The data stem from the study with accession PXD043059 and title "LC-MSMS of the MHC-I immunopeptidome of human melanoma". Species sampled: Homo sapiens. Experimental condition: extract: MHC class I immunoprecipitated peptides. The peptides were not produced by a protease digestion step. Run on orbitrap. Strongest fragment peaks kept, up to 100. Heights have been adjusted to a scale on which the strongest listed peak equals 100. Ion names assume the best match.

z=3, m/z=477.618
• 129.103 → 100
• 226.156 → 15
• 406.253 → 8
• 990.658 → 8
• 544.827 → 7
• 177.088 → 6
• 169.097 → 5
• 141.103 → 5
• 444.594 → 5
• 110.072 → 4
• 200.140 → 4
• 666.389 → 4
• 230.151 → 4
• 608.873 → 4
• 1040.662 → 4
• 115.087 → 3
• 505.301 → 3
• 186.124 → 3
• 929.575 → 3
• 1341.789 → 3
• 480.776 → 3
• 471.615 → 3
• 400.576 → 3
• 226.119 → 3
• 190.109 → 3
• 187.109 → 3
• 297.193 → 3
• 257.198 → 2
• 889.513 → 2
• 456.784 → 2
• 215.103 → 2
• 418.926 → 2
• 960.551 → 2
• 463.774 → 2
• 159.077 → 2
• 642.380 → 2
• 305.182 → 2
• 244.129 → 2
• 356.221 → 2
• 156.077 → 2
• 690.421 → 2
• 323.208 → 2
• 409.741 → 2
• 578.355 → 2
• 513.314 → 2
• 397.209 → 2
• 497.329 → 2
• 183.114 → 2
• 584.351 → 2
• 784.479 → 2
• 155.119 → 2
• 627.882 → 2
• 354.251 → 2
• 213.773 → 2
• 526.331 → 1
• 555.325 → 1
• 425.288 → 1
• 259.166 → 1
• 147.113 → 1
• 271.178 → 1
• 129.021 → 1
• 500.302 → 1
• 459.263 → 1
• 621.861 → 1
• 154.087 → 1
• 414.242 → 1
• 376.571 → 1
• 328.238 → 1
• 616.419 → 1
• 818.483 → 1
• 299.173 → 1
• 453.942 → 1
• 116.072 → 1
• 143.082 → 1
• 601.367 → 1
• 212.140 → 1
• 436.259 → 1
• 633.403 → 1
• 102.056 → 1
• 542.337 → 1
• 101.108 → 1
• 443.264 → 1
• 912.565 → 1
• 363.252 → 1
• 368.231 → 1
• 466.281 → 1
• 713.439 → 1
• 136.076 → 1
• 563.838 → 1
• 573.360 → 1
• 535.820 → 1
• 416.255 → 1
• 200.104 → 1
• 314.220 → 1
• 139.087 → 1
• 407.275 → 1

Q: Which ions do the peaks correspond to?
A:
177.088 → y2 +SA
305.182 → y3 +K
505.301 → y5 +VT
633.403 → y6 +K
690.421 → y7 +G
818.483 → y9 +GA
409.741 → y9^2+
889.513 → y10 +A
960.551 → y11 +A
480.776 → y11^2+
544.827 → y12^2+ +K
608.873 → y13^2+ +K
406.253 → y13^3+
666.389 → y14^2+ +D
444.594 → y14^3+
215.103 → b2 +VD
542.337 → b5 +KKA
463.774 → b10^2+
513.314 → b11^2+ +V
563.838 → b12^2+ +T
627.882 → b13^2+ +K
1341.789 → b14 +S
159.077 → y2-H2O
436.259 → y10-H2O^2+
535.820 → y12-H2O^2+
555.325 → b12-NH3^2+
187.109 → a2
471.615 → precursor-H2O^3+
200.104 → int. AAG
271.178 → int. KAA
328.238 → int. KKA
416.255 → int. VTKS
443.264 → int. DKKA
101.108 → immonium K

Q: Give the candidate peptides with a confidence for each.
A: VDKKAAGAGKVTKSA
Conf.: 99%